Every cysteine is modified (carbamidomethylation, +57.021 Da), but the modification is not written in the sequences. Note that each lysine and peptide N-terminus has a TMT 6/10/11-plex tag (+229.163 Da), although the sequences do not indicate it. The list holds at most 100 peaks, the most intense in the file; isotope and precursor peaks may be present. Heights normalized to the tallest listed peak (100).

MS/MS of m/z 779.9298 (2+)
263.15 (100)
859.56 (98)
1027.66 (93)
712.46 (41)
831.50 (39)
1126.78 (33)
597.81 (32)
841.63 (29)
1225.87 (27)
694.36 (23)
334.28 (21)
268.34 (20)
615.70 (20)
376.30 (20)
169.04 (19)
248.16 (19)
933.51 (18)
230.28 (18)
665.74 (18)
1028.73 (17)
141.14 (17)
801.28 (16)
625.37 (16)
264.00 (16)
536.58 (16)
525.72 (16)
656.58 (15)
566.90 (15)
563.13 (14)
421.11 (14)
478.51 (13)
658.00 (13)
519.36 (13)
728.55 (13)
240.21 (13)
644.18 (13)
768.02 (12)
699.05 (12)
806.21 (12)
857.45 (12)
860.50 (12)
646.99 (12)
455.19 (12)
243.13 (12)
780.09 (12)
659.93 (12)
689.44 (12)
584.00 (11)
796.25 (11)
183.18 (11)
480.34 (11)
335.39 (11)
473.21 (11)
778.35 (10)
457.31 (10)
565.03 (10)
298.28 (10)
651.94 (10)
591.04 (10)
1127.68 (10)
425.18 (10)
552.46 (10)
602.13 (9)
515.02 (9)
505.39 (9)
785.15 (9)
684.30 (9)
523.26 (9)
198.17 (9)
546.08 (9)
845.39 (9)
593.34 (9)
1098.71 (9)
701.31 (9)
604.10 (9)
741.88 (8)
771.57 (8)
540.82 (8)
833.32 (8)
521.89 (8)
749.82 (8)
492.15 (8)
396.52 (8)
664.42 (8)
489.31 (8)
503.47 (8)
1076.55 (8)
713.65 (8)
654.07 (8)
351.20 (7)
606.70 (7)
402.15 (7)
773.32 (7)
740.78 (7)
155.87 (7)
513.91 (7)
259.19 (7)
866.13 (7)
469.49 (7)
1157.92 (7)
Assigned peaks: 263.15 is y2, 334.28 is y3, 478.51 is b2, 625.37 is b3, 712.46 is b4, 713.65 is b4 isotope, 831.50 is a5, 841.63 is b5-H2O, 859.56 is b5, 860.50 is b5 isotope, 1027.66 is b7, 1028.73 is b7 isotope, 1126.78 is b8, 1127.68 is b8 isotope, 1225.87 is b9
Suggested sequence: TFFSFPAVVAPF
Est. probability: 0.99
Bond coverage: 8 of 11
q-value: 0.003
Protein: Glycine--tRNA ligase (GARS1, P41250)
Organism: Homo sapiens
Peptide ends: one end was not made by the enzyme
Order not shown by the fragments: T1-F2, P6-A7, P11-F12

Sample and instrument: Origin (species): Homo sapiens. The peptides result from digestion with trypsin. Instrument and fragmentation method: Orbitrap Fusion, HCD. Fragment m/z values are accurate only to about 0.5.